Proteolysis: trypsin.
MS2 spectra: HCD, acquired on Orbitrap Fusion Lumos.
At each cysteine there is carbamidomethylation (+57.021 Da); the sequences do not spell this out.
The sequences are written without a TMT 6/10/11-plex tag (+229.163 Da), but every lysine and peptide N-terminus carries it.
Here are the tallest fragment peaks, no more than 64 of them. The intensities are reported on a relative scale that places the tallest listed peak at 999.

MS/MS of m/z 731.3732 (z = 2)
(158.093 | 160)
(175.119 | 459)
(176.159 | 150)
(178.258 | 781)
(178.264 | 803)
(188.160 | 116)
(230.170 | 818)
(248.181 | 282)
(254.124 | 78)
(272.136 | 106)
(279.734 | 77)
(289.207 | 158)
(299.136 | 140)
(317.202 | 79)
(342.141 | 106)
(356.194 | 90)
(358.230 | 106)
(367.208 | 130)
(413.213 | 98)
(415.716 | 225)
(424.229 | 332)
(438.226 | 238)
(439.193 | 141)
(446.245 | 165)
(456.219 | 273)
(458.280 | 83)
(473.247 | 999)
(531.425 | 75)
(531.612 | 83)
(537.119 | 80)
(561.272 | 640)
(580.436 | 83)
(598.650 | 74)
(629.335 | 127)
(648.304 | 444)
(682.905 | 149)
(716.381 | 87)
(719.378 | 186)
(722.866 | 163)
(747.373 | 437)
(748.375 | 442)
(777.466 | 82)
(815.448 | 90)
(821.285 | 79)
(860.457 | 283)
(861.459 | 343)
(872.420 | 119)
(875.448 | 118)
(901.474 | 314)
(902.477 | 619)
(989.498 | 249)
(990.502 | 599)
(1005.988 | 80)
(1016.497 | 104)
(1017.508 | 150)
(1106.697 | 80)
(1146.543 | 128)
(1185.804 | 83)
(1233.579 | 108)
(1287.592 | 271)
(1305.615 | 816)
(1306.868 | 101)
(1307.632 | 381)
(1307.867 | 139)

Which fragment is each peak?
158.093 y1-NH3 | 175.119 y1 | 230.170 tag ion | 272.136 y2-NH3 | 289.207 a1 | 299.136 internal PSN | 317.202 b1 | 446.245 b2 | 456.219 y4-NH3 | 473.247 y4 | 561.272 b3 | 648.304 b4 | 719.378 a5 | 722.866 precursor-NH3^2 | 747.373 b5 | 860.457 b6 | 901.474 y8 | 989.498 b7 | 1016.497 y9

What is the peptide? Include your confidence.
SEDSVLEPSNR (confidence 0.99)

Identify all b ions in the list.
b1, b2, b3, b4, b5, b6 and b7.

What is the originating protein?
Collagen alpha-5(VI) chain (I79_003253, G3GZJ0), residues 2116 to 2126; the same sequence is also encoded elsewhere (other genes: 3).

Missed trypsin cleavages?
Zero.

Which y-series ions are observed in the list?
y1, y4, y8 and y9.